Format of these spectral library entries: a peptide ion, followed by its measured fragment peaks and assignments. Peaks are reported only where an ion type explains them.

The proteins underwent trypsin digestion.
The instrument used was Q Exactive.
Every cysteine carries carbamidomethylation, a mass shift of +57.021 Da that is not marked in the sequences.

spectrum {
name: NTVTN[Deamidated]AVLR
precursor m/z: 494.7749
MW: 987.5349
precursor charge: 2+
Mass & I & Ion \\
72.08 & 330 & imm. V \\
74.06 & 69 & imm. T \\
86.10 & 131 & imm. L/I \\
87.06 & 61 & a1 \\
158.09 & 19 & y1-NH3 \\
173.13 & 299 & internal-TV-CO \\
175.12 & 157 & y1 \\
183.11 & 52 & internal-TV-H2O \\
188.10 & 211 & a2 \\
198.09 & 186 & b2-H2O \\
199.07 & 23 & b2-NH3 \\
201.12 & 97 & internal-TV \\
216.10 & 211 & b2 \\
271.18 & 70 & y2-NH3 \\
286.14 & 24 & internal-N[Deamidated]AV \\
288.20 & 39 & y2 \\
297.16 & 108 & b3-H2O \\
298.14 & 23 & b3-NH3 \\
315.17 & 27 & b3 \\
387.19 & 32 & internal-VTN[Deamidated]A \\
387.27 & 27 & y3 \\
458.31 & 590 & y4 \\
556.31 & 30 & y5-NH3 \\
573.34 & 472 & y5 \\
656.38 & 26 & y6-H2O \\
657.36 & 44 & y6-NH3 \\
674.38 & 999 & y6 \\
773.45 & 397 & y7 \\
}
Estimated probability: 0.99

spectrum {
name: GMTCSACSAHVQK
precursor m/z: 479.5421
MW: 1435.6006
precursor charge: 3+
Mass & I & Ion \\
101.07 & 110 & imm. Q \\
104.05 & 114 & imm. M \\
110.07 & 607 & imm. H \\
129.10 & 655 & y1-H2O \\
131.08 & 196 & internal-SA-CO \\
133.04 & 495 & imm. C(cam) \\
147.11 & 399 & y1 \\
159.08 & 68 & internal-SA \\
161.07 & 742 & a2 \\
189.07 & 292 & b2 \\
209.10 & 81 & internal-AH \\
209.14 & 66 & internal-HV-CO \\
220.08 & 110 & internal-CS-CO \\
234.09 & 112 & internal-TC-CO \\
237.14 & 66 & internal-HV \\
248.07 & 93 & internal-CS \\
257.16 & 92 & y2-H2O \\
258.15 & 326 & y2-NH3 \\
262.09 & 251 & internal-TC \\
275.17 & 204 & y2 \\
290.12 & 70 & b3 \\
296.14 & 135 & internal-SAH \\
301.10 & 212 & internal-CSA-H2O \\
319.11 & 96 & internal-CSA \\
374.24 & 217 & y3 \\
395.21 & 175 & internal-SAHV \\
436.23 & 77 & internal-AHVQ \\
456.17 & 258 & internal-CSAH \\
494.24 & 76 & y9²⁺ \\
511.30 & 320 & y4 \\
574.25 & 98 & y10²⁺ \\
582.34 & 145 & y5 \\
669.37 & 716 & y6 \\
829.40 & 915 & y7 \\
900.44 & 752 & y8 \\
987.47 & 999 & y9 \\
}
Estimated probability: 0.99

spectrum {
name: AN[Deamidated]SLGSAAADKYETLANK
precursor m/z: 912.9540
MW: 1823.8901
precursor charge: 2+
Mass & I & Ion \\
129.10 & 265 & y1-H2O \\
147.11 & 92 & y1 \\
244.13 & 94 & y2-NH3 \\
256.09 & 89 & b3-H2O \\
261.16 & 317 & y2 \\
274.10 & 110 & b3 \\
332.19 & 240 & y3 \\
369.18 & 41 & b4-H2O \\
426.20 & 39 & b5-H2O \\
445.28 & 136 & y4 \\
513.23 & 111 & b6-H2O \\
546.32 & 181 & y5 \\
602.28 & 55 & b7 \\
673.32 & 46 & b8 \\
675.37 & 99 & y6 \\
691.36 & 37 & y13²⁺ \\
820.42 & 135 & y7-H2O \\
821.40 & 181 & y7-NH3 \\
838.43 & 233 & y7 \\
859.38 & 77 & b10 \\
904.45 & 114 & precursor-NH3²⁺ \\
966.53 & 215 & y8 \\
1081.55 & 249 & y9 \\
1132.52 & 47 & b12-H2O \\
1152.59 & 462 & y10 \\
1223.63 & 458 & y11 \\
1277.64 & 43 & y12-NH3 \\
1279.58 & 108 & b13 \\
1294.68 & 209 & y12 \\
1381.70 & 219 & y13 \\
1421.69 & 47 & y14-NH3 \\
1438.72 & 999 & y14 \\
1493.72 & 69 & b15 \\
1551.80 & 261 & y15 \\
1638.83 & 321 & y16 \\
1753.86 & 131 & y17 \\
1824.90 & 668 & precursor \\
}
Estimated probability: 0.95

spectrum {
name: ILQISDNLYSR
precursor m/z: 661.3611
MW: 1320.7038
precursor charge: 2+
Mass & I & Ion \\
101.07 & 403 & imm. Q \\
158.09 & 36 & y1-NH3 \\
173.13 & 155 & internal-IS-CO \\
175.12 & 173 & y1 \\
199.18 & 433 & a2 \\
201.12 & 42 & internal-IS \\
214.16 & 158 & internal-LQ-CO \\
227.18 & 206 & b2 \\
242.15 & 200 & internal-LQ \\
262.15 & 100 & y2 \\
317.11 & 61 & internal-SDN \\
355.23 & 209 & b3 \\
408.19 & 55 & y3-NH3 \\
425.22 & 78 & y3 \\
538.30 & 54 & y4 \\
539.77 & 41 & y9-NH3²⁺ \\
652.34 & 510 & y5 \\
767.36 & 84 & y6 \\
854.40 & 999 & y7 \\
967.48 & 568 & y8 \\
1078.52 & 200 & y9-NH3 \\
1095.54 & 426 & y9 \\
}
Estimated probability: 0.99

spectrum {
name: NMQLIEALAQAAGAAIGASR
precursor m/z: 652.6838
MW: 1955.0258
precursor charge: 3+
Mass & I & Ion \\
200.10 & 178 & internal-AQ \\
218.10 & 63 & a2 \\
246.09 & 59 & b2 \\
271.14 & 74 & internal-AQA \\
374.15 & 172 & b3 \\
390.21 & 156 & y4 \\
487.24 & 184 & b4 \\
503.30 & 108 & y5 \\
574.33 & 229 & y6 \\
645.37 & 97 & y7 \\
702.39 & 999 & y8 \\
773.43 & 713 & y9 \\
800.40 & 213 & b7 \\
844.46 & 418 & y10 \\
972.52 & 209 & y11 \\
1043.56 & 91 & y12 \\
}
Estimated probability: 0.99